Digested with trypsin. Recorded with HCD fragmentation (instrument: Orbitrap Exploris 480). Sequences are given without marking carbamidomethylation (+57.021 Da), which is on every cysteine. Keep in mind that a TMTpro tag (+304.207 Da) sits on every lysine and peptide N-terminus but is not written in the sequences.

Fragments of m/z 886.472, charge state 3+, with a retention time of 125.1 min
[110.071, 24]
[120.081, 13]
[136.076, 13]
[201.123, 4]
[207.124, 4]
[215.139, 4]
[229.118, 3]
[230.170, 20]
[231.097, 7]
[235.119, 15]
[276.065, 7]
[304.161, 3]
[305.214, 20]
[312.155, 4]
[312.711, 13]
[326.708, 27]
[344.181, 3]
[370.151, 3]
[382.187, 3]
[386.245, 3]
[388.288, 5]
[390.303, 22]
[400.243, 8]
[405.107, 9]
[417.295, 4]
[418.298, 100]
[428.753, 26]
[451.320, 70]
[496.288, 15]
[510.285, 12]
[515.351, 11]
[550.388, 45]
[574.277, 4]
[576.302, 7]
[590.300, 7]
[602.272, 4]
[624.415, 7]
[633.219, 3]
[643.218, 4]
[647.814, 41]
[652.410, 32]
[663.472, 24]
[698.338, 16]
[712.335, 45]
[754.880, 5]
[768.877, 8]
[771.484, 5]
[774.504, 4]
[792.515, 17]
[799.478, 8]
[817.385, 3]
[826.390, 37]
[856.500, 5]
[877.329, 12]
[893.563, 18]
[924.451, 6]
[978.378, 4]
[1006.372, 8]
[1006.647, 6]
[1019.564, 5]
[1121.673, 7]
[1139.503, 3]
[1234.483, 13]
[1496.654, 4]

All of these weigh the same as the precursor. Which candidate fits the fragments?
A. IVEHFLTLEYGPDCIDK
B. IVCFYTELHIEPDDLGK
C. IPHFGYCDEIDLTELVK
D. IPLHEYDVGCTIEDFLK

C fits best. In terms of matched b and y ions, the counts are 2 for A, 2 for B, 22 for C and 3 for D.

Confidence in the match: high, 90%
Fragment annotation:
418.298: b1
451.320: y1
712.335: b9(2+)
550.388: y2
647.814: b8(2+)
826.390: b11(2+)
652.410: b3
326.708: b3(2+)
428.753: b5(2+)
110.071: immonium H
663.472: y3
390.303: a1
305.214: intact tag
893.563: y5
792.515: y4
235.119: PH internal
120.081: immonium F
136.076: immonium Y
510.285: b6(2+)
515.351: b2
405.107: CDE internal
799.478: b4
400.243: b4(2+)
768.877: b10(2+)
590.300: b7(2+)
624.415: a3
231.097: TE internal
1121.673: y7
276.065: CD internal
924.451: b13-H2O(2+)
1006.647: y6
856.500: b5
1019.564: b6
771.484: a4
207.124: PH-CO internal
201.123: ID-CO internal
602.272: PHFGY internal
774.504: y4-H2O
215.139: LT internal
229.118: ID internal
344.181: LTE internal
817.385: b11-H2O(2+)
382.187: PHF internal